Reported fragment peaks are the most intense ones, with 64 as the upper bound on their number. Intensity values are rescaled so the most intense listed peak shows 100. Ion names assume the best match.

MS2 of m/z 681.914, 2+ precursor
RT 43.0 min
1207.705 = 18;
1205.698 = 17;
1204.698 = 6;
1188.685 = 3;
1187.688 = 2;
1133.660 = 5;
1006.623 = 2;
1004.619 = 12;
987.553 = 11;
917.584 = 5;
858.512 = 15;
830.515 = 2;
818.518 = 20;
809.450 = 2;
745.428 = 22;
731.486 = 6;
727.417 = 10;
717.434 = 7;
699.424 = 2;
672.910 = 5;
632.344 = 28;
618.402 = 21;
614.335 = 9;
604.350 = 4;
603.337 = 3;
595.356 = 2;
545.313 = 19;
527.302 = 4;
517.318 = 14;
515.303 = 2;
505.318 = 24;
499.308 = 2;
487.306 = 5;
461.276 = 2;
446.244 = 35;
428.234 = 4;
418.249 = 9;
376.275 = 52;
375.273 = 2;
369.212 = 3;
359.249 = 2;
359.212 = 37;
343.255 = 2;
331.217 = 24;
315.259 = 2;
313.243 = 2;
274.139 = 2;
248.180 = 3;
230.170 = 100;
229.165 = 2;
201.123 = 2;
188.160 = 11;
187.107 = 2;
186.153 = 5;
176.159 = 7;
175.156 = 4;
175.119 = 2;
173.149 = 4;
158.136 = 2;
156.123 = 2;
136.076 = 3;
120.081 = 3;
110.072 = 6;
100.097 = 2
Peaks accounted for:
- y1 +K[+229.1629], 376.28
- y2 +E, 505.32
- y3 +L, 618.40
- y4 +L, 731.49
- y5 +S, 818.52
- y6 +V, 917.58
- y7 +S, 1004.62
- b1 +[+229.1629]-E, 359.21
- b2 +S, 446.24
- b3 +V, 545.31
- b4 +S, 632.34
- b5 +L, 745.43
- b6 +L, 858.51
- b7 +E, 987.55
- y1-NH3, 359.25
- y2-H2O, 487.31
- b2-H2O, 428.23
- b3-H2O, 527.30
- b4-H2O, 614.34
- b5-H2O, 727.42
- a1, 331.22
- a2, 418.25
- a3, 517.32
- a4, 604.35
- a5, 717.43
- a6, 830.52
- p-H2O++, 672.91
- int SV, 187.11
- int SL, 201.12
- int SVS, 274.14
- tag ion, 230.17
Interpretation: [+229.1629]-ESVSLLEK[+229.1629] (confidence 99%)
Modifications: a TMT 6/10/11-plex tag on the N-terminus and a TMT 6/10/11-plex tag on K8
Bonds covered: 7 of 7
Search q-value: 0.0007
Protein: Early endosome antigen 1 (Eea1, Q8BL66)
Location: 537-544
Organism: Mus musculus

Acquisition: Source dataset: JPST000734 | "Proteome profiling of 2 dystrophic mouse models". The analysed material came from Mus musculus. Sample details: strain: C57BL/6 background; material: tibialis anterior muscle; health: mixed: healthy and Duchenne muscular dystrophy models; multiplexed genotypes: wild type, mdx, mdx52 (3 mice each); fraction: IEF fraction 50. enzyme=trypsin. Instrument and fragmentation method: Q Exactive, HCD.